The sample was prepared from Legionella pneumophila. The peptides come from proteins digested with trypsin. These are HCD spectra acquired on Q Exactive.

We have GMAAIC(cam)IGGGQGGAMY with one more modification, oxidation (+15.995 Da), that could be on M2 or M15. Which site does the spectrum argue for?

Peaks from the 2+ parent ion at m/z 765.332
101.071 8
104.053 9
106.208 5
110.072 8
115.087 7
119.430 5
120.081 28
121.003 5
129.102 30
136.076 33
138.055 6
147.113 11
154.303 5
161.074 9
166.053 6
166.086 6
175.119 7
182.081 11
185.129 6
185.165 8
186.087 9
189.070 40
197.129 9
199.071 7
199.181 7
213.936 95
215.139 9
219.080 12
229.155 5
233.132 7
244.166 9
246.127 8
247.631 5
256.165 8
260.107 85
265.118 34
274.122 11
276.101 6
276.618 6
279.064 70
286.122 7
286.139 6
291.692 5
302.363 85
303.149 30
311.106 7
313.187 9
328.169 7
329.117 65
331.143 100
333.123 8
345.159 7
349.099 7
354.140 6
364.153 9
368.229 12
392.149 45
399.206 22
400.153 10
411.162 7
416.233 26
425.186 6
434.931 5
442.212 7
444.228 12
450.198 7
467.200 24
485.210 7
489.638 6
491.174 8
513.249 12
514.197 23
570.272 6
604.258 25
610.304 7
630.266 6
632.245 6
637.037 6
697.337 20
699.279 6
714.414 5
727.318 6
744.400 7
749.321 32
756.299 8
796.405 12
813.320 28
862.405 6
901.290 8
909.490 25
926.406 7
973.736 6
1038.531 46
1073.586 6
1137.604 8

The modification is assigned to M15: GMAAIC(cam)IGGGQGGAM(ox)Y. Checked against b3 at 260.107, y2 at 329.117 and b4 at 331.143: M15 fits, no fit for M2.

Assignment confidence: 0.99
Annotated peaks: y1 = 182.081, y2 = 329.117, y3 = 400.153, y5 = 514.197, y7 = 699.279, y8 = 756.299, y9 = 813.320, y10 = 926.406, b2 = 189.070, b3 = 260.107, b4 = 331.143, b5 = 444.228, b6 = 604.258, y2-CH4SO = 265.118, y2-H2O = 311.106, y5-CH4SO = 450.198, y9-CH4SO = 749.321, y10-CH4SO = 862.405, a2 = 161.074, a4 = 303.149, a5 = 416.233, internal-GGA = 186.087, internal-AAI = 256.165, internal-MAA = 274.122, internal-GAM(ox) = 276.101, internal-GGAM(ox) = 333.123, internal-AIC(cam) = 345.159, immonium Q = 101.071, immonium M = 104.053, immonium Y = 136.076